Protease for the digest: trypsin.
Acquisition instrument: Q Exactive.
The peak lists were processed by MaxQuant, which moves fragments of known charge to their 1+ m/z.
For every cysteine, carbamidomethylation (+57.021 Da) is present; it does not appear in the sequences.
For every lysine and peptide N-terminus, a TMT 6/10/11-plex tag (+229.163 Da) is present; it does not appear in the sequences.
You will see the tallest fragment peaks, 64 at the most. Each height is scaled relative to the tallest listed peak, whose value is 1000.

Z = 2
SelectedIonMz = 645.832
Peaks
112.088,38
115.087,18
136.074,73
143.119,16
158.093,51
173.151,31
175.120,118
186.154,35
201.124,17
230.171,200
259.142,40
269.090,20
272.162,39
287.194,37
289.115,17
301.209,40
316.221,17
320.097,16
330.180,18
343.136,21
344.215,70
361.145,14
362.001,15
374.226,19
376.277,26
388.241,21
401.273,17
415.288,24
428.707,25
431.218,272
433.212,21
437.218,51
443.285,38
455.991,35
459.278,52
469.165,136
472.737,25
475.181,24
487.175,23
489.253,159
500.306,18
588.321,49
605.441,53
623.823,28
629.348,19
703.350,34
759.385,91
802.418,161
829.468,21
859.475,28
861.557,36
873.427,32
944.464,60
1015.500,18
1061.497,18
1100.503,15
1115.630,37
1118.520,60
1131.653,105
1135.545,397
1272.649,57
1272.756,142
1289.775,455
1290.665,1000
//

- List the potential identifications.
  1) GSDVGNNAATR, secure

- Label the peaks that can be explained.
  175.120 y1 +R; 703.350 y7; 802.418 y8 +V; 287.194 b1 +G; 374.226 b2 +S; 489.253 b3 +D; 588.321 b4 +V; 759.385 b6 +GN; 873.427 b7 +N; 944.464 b8 +A; 1015.500 b9 +A; 158.093 y1-NH3; 259.142 y2-NH3; 330.180 y3-NH3; 1290.665 p; 112.088 imm R-NH3; 230.171 whole tag

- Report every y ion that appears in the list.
  y1, y7 and y8.